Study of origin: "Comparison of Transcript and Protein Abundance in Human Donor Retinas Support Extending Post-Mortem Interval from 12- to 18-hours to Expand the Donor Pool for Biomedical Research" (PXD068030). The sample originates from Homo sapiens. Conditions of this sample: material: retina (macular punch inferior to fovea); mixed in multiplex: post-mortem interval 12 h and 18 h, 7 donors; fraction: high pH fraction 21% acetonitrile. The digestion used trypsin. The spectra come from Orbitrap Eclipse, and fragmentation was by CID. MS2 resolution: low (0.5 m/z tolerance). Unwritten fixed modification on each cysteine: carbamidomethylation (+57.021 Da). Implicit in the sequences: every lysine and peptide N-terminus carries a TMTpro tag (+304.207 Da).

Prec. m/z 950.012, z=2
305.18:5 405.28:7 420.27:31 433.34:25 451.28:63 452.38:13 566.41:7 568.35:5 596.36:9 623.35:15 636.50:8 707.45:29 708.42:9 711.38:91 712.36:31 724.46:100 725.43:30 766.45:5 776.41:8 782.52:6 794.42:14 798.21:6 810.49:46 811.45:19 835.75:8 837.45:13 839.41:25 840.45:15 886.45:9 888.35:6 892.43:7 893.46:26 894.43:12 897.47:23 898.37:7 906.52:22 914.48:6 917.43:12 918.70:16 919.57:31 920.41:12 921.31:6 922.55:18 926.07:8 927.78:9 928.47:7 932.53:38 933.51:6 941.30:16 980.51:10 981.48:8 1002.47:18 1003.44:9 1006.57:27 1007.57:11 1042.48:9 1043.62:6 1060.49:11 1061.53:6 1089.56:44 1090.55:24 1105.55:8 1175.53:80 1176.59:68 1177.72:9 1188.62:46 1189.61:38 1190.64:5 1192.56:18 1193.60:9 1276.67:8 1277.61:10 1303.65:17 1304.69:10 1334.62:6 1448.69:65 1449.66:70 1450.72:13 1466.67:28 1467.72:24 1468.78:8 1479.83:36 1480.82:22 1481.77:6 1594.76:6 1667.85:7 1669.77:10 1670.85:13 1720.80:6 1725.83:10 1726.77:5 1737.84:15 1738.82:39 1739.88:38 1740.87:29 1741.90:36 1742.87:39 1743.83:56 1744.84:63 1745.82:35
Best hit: N[Deamidated]CTIVSPDAGGAK 0.99
Modified residues: deamidation on N1; Molecular formula: C68[13C]14H137N17[15N]4O27S; Protein match: Ribose-phosphate pyrophosphokinase 1 (PRPS1, P60891); Location: 164-176; Protein's organism: Homo sapiens; Stretches of unproven order: C2-I4, P7-D8, G10-A12
Peak annotations:
y1: 451.28
y4: 636.50
y5: 707.45
y7: 919.57
y8: 1006.57
y9: 1105.55
y12: 1479.83
b1: 420.27
b4: 794.42
b5: 893.46
b6: 980.51
b8: 1192.56
b12: 1448.69
y1-H2O: 433.34
b4-H2O: 776.41
b7-NH3: 1060.49
b10-NH3: 1303.65
a4: 766.45
precursor-H2O++: 941.30
y1 M+1: 452.38
y5 M+1: 708.42
b5 M+1: 894.43
y7 M+1: 920.41
y8 M+1: 1007.57
b7-NH3 M+1: 1061.53
b8 M+1: 1193.60
b10-NH3 M+1: 1304.69
b12 M+1: 1449.66
y12 M+1: 1480.82